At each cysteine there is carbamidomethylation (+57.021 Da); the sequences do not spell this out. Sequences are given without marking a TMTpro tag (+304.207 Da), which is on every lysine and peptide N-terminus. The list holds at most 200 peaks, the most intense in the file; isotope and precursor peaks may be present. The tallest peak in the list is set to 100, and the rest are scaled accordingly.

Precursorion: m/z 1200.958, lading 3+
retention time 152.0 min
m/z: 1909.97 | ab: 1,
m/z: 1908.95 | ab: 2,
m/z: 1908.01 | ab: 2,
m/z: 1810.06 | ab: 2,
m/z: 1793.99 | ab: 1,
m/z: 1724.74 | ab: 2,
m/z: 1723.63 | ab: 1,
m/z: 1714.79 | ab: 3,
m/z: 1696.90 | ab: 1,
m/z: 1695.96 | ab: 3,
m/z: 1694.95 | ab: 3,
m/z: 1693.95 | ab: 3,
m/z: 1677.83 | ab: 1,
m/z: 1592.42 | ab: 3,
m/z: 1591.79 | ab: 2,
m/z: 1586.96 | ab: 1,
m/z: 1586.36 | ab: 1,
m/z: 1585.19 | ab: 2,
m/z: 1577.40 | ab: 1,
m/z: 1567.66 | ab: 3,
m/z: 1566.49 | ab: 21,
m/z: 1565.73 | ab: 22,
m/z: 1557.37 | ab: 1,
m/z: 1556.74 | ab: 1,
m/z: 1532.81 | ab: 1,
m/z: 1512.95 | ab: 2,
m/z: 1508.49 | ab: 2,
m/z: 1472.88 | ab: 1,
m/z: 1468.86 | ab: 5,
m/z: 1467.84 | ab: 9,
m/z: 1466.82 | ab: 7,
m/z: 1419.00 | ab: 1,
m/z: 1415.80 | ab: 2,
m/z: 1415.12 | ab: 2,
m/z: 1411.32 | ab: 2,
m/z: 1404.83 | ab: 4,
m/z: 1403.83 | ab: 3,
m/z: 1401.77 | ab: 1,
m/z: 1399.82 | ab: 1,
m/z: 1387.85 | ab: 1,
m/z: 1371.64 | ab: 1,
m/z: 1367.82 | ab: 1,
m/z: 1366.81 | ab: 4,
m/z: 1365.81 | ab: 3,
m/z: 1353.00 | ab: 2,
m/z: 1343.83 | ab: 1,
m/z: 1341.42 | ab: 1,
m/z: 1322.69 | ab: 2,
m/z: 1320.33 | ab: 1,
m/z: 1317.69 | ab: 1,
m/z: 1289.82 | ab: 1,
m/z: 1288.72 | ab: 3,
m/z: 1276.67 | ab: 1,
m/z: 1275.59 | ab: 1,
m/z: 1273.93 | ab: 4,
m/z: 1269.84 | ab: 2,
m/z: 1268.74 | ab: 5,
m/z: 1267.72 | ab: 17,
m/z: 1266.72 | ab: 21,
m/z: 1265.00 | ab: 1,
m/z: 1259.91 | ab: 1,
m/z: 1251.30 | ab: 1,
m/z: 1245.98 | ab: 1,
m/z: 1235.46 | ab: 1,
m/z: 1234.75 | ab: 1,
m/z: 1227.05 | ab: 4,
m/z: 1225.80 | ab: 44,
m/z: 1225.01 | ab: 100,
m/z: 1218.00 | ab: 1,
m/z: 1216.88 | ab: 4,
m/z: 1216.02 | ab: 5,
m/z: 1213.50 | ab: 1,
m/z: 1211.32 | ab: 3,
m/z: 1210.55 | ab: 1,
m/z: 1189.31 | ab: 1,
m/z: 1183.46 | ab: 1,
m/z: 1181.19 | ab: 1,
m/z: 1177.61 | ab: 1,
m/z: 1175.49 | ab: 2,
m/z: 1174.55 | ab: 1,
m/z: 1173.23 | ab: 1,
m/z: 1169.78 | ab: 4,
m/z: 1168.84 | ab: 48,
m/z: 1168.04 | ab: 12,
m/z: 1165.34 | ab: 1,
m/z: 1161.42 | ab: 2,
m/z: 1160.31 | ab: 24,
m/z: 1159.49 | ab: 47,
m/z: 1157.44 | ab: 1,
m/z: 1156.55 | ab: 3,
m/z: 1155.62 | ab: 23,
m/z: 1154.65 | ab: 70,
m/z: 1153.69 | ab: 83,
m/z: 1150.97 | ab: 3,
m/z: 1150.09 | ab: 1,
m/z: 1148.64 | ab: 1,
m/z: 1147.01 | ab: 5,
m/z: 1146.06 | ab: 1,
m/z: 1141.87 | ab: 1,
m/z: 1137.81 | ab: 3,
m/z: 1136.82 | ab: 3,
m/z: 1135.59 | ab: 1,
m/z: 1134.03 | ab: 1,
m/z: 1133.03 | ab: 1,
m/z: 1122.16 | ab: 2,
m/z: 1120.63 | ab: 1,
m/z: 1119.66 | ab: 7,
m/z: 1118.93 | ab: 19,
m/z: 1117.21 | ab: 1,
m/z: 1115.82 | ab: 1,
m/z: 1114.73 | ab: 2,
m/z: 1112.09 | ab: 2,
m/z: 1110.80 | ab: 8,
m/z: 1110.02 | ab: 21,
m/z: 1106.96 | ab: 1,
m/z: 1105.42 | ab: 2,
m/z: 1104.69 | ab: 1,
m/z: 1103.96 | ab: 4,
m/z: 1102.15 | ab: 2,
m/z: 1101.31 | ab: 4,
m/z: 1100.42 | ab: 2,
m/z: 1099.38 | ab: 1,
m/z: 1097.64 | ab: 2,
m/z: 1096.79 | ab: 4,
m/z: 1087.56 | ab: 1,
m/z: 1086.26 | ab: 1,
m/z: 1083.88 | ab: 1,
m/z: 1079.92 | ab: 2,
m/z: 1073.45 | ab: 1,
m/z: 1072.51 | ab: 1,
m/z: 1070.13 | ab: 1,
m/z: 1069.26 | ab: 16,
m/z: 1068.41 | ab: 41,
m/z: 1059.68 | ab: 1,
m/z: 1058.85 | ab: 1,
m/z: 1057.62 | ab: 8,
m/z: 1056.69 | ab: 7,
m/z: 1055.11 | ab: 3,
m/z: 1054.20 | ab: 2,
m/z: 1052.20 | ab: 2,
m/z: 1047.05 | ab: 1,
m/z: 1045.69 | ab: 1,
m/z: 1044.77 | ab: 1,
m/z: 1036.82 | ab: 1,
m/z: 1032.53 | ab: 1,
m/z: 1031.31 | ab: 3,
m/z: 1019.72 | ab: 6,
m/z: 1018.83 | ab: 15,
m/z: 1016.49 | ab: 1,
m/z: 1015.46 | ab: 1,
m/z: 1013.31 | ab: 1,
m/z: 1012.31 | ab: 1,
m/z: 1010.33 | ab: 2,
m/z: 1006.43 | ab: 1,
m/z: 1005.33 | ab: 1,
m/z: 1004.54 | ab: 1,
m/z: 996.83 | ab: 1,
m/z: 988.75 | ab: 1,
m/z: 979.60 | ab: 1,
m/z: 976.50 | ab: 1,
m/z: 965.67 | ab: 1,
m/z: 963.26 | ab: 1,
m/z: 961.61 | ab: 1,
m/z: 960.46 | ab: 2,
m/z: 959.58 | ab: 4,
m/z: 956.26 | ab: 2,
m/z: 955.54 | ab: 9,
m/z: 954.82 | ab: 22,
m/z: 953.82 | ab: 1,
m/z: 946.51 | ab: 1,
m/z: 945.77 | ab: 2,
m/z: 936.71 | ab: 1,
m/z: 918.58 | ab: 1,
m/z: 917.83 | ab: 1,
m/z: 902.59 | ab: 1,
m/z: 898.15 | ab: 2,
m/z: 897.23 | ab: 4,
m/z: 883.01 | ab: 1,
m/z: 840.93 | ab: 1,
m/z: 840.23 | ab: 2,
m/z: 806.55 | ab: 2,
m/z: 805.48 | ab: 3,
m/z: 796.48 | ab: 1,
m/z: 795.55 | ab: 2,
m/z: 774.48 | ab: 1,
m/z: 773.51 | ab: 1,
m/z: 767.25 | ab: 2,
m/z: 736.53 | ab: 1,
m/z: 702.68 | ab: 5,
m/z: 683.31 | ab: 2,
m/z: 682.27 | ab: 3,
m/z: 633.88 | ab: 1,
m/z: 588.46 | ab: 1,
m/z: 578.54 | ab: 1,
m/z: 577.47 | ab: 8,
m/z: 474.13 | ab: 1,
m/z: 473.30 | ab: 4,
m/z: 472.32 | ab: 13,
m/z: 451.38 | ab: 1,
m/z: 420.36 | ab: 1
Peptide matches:
1. DRNDLLSGIDEFLDQVTVLPPGEWDPSIR 99%
Molecular formula: C154[13C]7H251N39[15N]2O52; Theoretical neutral mass: 3599.8432 Da; Explained intensity: 54%; Backbone bonds with an ion: 12 of 28; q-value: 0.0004; Taxon: Homo sapiens; Measured neutral mass: 3599.852 Da; Residues whose order the peaks leave open: D1-D4, L5-I9, E11-D14, G22-D25, P26-R29
Ion assignments: y4 = 472.32; y8 = 959.58; y9 = 1056.69; y10 = 1153.69; y10++ = 577.47; y11 = 1266.72; y12 = 1365.81; y13 = 1466.82; y15 = 1693.95; b4 = 805.48; b9 = 1288.72; b10 = 1403.83; b10++ = 702.68; b14 = 1908.01; b14++ = 954.82; b15++ = 1018.83; b16++ = 1068.41; b17++ = 1118.93; b18++ = 1168.04; b19++ = 1225.01; b18-H2O++ = 1159.49; b17-H2O++ or b17-NH3++ = 1110.02; y14 or b25++ = 1565.73; y4 M+1 = 473.30; b4 M+1 = 806.55; y8 M+1 = 960.46; y10 M+1 = 1154.65; y11 M+1 = 1267.72; b9 M+1 = 1289.82; y15 M+1 = 1694.95; b14 M+1 = 1908.95

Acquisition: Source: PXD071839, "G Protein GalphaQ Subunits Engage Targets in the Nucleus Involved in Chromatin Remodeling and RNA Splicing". The analysed material came from Homo sapiens. Experimental condition: strain: HEK293A; material: cells; extract: streptavidin pulldown of biotinylated proteins; multiplexed conditions: Galphaq(Q209L)-TurboID, Galphaq(wild type)-TurboID, TurboID-CaaX control. The protease used was trypsin. The instrument was Orbitrap Fusion, and the fragmentation method was CID. Fragments were measured at unit resolution, so match them within 0.5 m/z.